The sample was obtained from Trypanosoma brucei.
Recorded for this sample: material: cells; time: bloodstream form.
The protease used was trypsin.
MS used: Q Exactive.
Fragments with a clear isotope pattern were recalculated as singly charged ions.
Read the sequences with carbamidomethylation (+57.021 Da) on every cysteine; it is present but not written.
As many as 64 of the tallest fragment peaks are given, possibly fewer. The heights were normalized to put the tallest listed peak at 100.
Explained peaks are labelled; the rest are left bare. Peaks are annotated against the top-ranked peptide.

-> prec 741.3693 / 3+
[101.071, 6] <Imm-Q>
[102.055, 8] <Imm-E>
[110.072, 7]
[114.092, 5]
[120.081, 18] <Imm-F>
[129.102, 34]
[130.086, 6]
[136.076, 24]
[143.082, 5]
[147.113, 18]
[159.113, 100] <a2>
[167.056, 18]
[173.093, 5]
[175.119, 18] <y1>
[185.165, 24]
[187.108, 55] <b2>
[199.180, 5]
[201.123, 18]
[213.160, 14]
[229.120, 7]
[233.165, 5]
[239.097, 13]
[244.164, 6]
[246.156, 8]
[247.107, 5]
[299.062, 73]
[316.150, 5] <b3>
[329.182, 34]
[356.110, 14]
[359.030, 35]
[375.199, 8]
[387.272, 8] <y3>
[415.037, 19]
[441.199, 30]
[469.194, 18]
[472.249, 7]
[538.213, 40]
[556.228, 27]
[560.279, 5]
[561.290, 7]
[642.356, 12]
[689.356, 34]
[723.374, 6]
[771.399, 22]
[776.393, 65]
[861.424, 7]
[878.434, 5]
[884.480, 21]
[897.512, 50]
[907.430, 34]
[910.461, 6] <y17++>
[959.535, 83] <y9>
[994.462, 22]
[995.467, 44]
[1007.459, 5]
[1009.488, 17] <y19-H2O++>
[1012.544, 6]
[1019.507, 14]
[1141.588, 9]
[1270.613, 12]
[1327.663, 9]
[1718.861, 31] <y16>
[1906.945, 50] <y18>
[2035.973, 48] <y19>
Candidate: SVESTGTESQEKPAAAFDVLR 90%
PTMs: none; Molecular formula: C94H152N26O36; Calculated monoisotopic mass: 2221.0863 Da; Precursor error: -0.1 ppm; Explained intensity: 33%; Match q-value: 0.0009; Measured neutral mass: 2221.086 Da; Residues whose order the peaks leave open: S1-V2, G6-K12, P13-D18, V19-L20